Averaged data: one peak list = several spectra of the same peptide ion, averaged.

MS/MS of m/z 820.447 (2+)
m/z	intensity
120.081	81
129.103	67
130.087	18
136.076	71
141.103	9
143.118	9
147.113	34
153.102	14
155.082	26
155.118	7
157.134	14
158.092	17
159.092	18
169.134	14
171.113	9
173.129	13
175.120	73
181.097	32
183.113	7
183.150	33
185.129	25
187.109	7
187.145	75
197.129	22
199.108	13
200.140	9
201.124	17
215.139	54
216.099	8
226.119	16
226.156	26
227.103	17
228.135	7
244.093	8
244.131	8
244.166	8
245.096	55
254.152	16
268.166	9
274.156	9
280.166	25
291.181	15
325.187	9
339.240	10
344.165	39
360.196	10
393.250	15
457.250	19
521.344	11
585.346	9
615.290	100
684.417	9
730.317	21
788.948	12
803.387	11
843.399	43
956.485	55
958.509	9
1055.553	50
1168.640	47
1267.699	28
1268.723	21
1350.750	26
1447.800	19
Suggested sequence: KPM[Oxidation]VLVILDGYGYR, confident, 99%
Mods: oxidation on M3
Chemical formula: C76H122N18O20S
Matched intensity: 44%
Peaks accounted for: 136.076 (immonium Y); 158.092 (y1-NH3); 175.120 (y1); 226.156 (b2); 344.165 (int. PM[Oxidation]V); 360.196 (int. M[Oxidation]VL); 457.250 (int. PM[Oxidation]VL); 521.344 (b5-CH4SO); 585.346 (b5); 615.290 (y5); 684.417 (b6); 730.317 (y6); 843.399 (y7); 956.485 (y8); 1055.553 (y9); 1168.640 (y10); 1267.699 (y11); 1268.723 (y11 isotope); 1350.750 (y12-CH4SO); 1447.800 (y13-CH4SO)

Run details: The analysed material came from Escherichia coli. Ion dissociation was performed by HCD.